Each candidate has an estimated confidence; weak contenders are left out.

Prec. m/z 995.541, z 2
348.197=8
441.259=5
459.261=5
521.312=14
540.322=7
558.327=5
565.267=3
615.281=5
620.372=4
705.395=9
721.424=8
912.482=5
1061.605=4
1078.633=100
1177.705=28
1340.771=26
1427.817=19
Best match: YLATNSYVPFITVFLNK - 0.99
Calculated monoisotopic mass: 1989.0612 Da; Explained intensity: 89%; Bond coverage: 8 of 16; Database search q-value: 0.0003; Observed mass: 1989.067 Da; Residues whose order the peaks leave open: Y1-A3, T4-N5, P9-I11, F14-K17
Assignments:
ion	m/z
b3	348.197
int(PFIT)	459.261
y4	521.312
y5	620.372
y12-H2O 2+	705.395
y6	721.424
y9-NH3	1061.605
y9	1078.633
y10	1177.705
y11	1340.771
y12	1427.817

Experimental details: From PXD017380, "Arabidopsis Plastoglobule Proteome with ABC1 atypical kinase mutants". Organism of origin: Arabidopsis thaliana. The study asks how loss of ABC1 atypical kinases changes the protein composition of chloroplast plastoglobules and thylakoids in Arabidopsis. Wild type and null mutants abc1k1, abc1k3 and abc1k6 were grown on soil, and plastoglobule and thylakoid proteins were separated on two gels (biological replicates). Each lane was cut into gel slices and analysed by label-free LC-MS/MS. For digestion, trypsin was used. Instrument for these spectra: Q Exactive.